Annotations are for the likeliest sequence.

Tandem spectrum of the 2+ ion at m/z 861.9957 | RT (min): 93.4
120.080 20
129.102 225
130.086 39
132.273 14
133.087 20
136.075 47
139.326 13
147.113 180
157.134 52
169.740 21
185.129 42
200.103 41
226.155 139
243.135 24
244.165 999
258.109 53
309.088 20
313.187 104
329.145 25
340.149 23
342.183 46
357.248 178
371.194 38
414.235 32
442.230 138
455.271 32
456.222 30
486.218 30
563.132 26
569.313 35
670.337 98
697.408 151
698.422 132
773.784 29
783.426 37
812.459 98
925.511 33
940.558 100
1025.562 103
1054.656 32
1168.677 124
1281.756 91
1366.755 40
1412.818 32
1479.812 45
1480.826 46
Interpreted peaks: {"y1": 147.113, "y2": 244.165, "y3": 357.248, "y6": 698.422, "y7": 812.459, "y8": 940.558, "y10": 1168.677, "y11": 1281.756, "b2": 185.129, "b3": 313.187, "b4": 442.230, "b6": 670.337, "b7": 783.426, "b9": 1025.562, "b12": 1366.755, "b13": 1479.812, "y1-H2O": 129.102, "y1-NH3": 130.086, "y2-H2O": 226.155, "a2": 157.134, "a4": 414.235, "int. AQ": 200.103, "int. EL": 243.135, "int. QE": 258.109, "int. AQE": 329.145, "int. PML": 342.183, "int. QEL": 371.194, "int. PMLL": 455.271, "int. QELD": 486.218, "b13 iso1": 1480.826}
Peptide call: LAQELDIKNPMLLPK
Estimated probability: 99%
Elemental formula: C78H135N19O22S | Precursor error: +1.1 ppm | Share of listed intensity explained: 86% | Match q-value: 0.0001 | Protein match: Large ribosomal subunit protein uL5 (rplE, P56033) | Organism: Helicobacter pylori | Stretches of unproven order: L1-A2, P10-L12

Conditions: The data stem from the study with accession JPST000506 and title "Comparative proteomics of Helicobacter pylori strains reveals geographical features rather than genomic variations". Sample details: organism: Helicobacter pylori. Peptides were produced with trypsin as the protease.